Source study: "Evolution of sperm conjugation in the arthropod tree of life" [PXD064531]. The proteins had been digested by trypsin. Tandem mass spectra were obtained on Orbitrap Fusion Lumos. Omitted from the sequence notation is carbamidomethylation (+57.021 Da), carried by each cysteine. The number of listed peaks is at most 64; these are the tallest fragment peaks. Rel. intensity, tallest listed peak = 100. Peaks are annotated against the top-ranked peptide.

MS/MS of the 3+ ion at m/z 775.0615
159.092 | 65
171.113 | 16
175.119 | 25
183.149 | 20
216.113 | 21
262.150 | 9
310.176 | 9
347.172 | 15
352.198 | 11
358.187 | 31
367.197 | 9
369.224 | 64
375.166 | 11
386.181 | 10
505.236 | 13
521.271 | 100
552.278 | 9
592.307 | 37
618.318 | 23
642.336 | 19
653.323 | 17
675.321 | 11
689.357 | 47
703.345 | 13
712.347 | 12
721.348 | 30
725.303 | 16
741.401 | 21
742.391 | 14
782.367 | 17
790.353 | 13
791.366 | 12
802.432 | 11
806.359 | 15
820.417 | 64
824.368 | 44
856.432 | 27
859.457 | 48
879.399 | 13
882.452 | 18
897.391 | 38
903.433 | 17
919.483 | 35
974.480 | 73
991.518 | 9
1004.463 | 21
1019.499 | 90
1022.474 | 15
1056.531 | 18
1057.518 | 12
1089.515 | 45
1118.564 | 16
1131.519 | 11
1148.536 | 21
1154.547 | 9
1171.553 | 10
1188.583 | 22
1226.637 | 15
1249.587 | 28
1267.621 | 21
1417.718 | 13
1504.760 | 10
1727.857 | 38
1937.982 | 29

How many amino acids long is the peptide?
Residue count: 22.

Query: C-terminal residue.
K, that is, lysine.

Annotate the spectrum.
Imm-W (159.092) | y2 (310.176) | a4 (358.187) | y3 (367.197) | int. PGGY (375.166) | b4 (386.181) | y5 (521.271) | y6 (592.307) | y7-H2O (703.345) | int. PIKEEN[Deamidated] (712.347) | y7 (721.348) | y8 (820.417) | y9 (919.483) | y10 (1056.531) | b11 (1154.547) | y12 (1226.637) | b12 (1267.621) | y16 (1727.857) | y18 (1937.982)

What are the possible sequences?
1) AAGWPIKEEN[Deamidated]GLHVVEAPGGYK (0.85)

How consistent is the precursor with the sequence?
theoretical_mz=775.0621; error=-0.8 ppm.

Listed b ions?
b4, b11 and b12.

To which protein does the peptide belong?
VOC domain-containing protein (g.31381, A0A1B6G0D8, Cuerna arida), residues 58 to 79.

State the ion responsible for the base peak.
Ion: y5. m/z: 521.271. Corresponds to the last 5 residues (PGGYK), charge 1+.